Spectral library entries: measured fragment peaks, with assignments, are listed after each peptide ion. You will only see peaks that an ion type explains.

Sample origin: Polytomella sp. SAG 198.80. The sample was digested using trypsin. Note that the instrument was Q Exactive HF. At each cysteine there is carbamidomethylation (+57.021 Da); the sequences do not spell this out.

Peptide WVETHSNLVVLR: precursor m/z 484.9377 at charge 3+
110.07  49 [imm(H)];
159.09  90 [imm(W)];
175.12  102 [y1];
258.16  44 [a2];
288.20  33 [y2];
387.27  138 [y3];
419.18  30 [b7-NH3 2+];
460.28  89 [y8-H2O 2+];
469.28  172 [y8 2+];
510.80  35 [y9-H2O 2+];
519.81  46 [y9 2+];
575.32  89 [y10-H2O 2+];
599.42  142 [y5];
696.44  39 [y6-NH3];
713.46  295 [y6];
800.50  999 [y7];
837.36  45 [b7-NH3];
937.55  271 [y8];
1038.61  88 [y9]
Chance of being right: 0.99

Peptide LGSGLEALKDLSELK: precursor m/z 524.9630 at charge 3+
129.10  93 [y1-H2O];
130.09  68 [y1-NH3];
143.12  55 [a2];
147.11  133 [y1];
171.11  85 [b2];
258.14  102 [b3];
260.20  181 [y2];
476.27  138 [y4];
564.32  92 [y10-H2O 2+];
573.31  206 [y10 2+];
589.35  194 [y5];
658.37  288 [y12 2+];
704.38  395 [y6];
730.40  717 [y14 2+];
832.47  794 [y7];
945.55  537 [y8];
1016.59  861 [y9];
1145.63  999 [y10]
Chance of being right: 0.99

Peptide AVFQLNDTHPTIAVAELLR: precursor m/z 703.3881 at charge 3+
110.07  14 [imm(H)];
120.08  48 [imm(F)];
143.12  23 [a2];
171.11  13 [b2];
175.12  20 [y1];
401.28  17 [y3];
553.27  10 [b10-H2O 2+];
601.36  43 [y5];
771.47  47 [y7];
831.95  25 [y15 2+];
884.56  37 [y8];
887.48  39 [y16-NH3 2+];
985.60  90 [y9];
1082.65  999 [y10]
Chance of being right: 0.99

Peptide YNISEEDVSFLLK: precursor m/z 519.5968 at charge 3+
102.05  29 [imm(E)];
120.08  69 [imm(F)];
129.10  59 [y1-H2O];
130.09  29 [y1-NH3];
136.07  112 [imm(Y)];
147.11  73 [y1];
187.11  42 [VS internal];
187.14  25 [y3 2+];
207.11  72 [SF-CO internal];
217.08  35 [SE internal];
228.13  23 [NI internal];
235.11  129 [SF internal];
242.18  33 [y2-H2O];
250.12  27 [a2];
260.19  171 [y2];
278.11  391 [b2];
348.19  240 [SFL internal];
373.28  131 [y3];
391.20  92 [b3];
460.21  46 [b4-H2O];
478.23  56 [b4];
589.25  85 [b5-H2O];
607.38  999 [y5];
706.44  121 [y6];
821.47  174 [y7]
Chance of being right: 0.99

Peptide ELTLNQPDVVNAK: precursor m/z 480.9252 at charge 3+
102.05  23 [a1];
129.10  79 [y1-H2O];
130.09  42 [y1-NH3];
147.11  58 [y1];
201.12  31 [y2-NH3];
215.14  123 [a2];
216.13  37 [y4 2+];
243.13  31 [b2];
326.17  41 [b3-H2O];
344.18  82 [b3];
492.75  171 [y9 2+];
645.35  128 [y6];
984.50  999 [y9]
Chance of being right: 0.95